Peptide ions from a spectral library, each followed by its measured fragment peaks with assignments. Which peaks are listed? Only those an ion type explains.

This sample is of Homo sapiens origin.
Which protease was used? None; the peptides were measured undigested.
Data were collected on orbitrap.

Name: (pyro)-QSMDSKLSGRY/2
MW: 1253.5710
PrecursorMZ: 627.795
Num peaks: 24
104.054 228 imm. M
136.076 51 imm. Y
182.080 23 y1
198.125 25 internal SK-18
203.068 17 internal DS
216.134 114 internal SK
312.102 59 b3-18
321.157 19 y2-17
330.113 75 b3
334.109 24 internal SMD
395.205 135 y3
405.727 89 y7^2
417.144 23 a4
445.142 90 b4
482.236 686 y4
532.174 54 b5
595.322 999 y5
618.796 23 precursor-18^2
723.415 246 y6
755.332 88 b7-18
773.352 61 b7
810.449 185 y7
925.478 116 y8
1254.580 673 precursor
Probability correct: 99%

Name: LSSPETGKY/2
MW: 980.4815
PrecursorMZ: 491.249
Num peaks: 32
70.066 153 imm. P
84.045 53 imm. E-18
84.081 158 imm. K-17
86.097 972 imm. L/I
136.076 460 imm. Y
157.061 56 internal SS-18
157.097 85 internal SP-28
173.129 268 a2
175.071 210 internal SS
182.081 600 y1
183.113 184 b2-18
185.092 100 internal SP
186.123 71 internal GK
201.123 173 b2
227.102 39 internal PE
270.144 165 b3-18
287.172 104 internal TGK
296.125 42 internal SPE-18
310.176 178 y2
314.134 34 internal SPE
328.151 24 internal PET
367.196 83 y3
391.192 45 y7^2
415.180 34 internal SPET
468.245 235 y4
513.266 126 internal PETGK
579.270 28 y5-18
597.283 82 y5
694.339 999 y6
763.363 201 y7-18
781.367 287 y7
868.398 299 y8
Probability correct: 99%

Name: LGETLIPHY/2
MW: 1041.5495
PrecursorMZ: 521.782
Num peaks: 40
84.045 26 imm. E-18
86.097 822 imm. L/I
102.055 132 imm. E
110.072 55 imm. H
136.076 11 imm. Y
143.118 74 a2
171.113 231 b2
187.072 54 internal GE
187.145 22 internal TL-28
199.181 17 internal LI-28
207.124 48 internal PH-28
213.087 31 internal ET-18
215.139 34 internal TL
227.176 14 internal LI
231.098 26 internal ET
235.120 422 internal PH
270.109 37 internal GET-18
272.161 22 a3
288.119 71 internal GET
300.156 54 b3
301.128 21 y2-18
319.141 279 y2
328.223 11 internal TLI
348.204 21 internal IPH
373.210 15 a4
383.193 75 b4-18
398.183 105 y3-18
401.203 71 b4
416.194 999 y3
486.293 23 a5
496.277 29 b5-18
514.287 24 b5
529.277 93 y4
642.360 37 y5
743.408 48 y6
854.444 11 y7-18
872.454 17 y7
911.465 36 y8-18
929.470 74 y8
1042.550 14 precursor
Probability correct: 99%

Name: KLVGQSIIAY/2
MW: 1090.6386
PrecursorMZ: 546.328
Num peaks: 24
84.081 94 imm. K-17
86.097 999 imm. L/I
101.071 52 imm. Q
136.076 619 imm. Y
157.133 45 internal IA-28
173.128 28 internal SI-28
182.081 786 y1
185.128 78 internal IA
201.124 46 internal SI
253.118 381 y2
285.157 27 internal VGQ
314.207 25 internal SII
341.258 45 b3
526.334 69 b5
595.356 87 b6-18
613.367 182 b6
698.453 159 a7
708.437 82 b7-18
709.428 36 b7-17
726.451 507 b7
821.516 44 b8-18
822.509 21 b8-17
839.533 308 b8
910.568 131 b9
Probability correct: 99%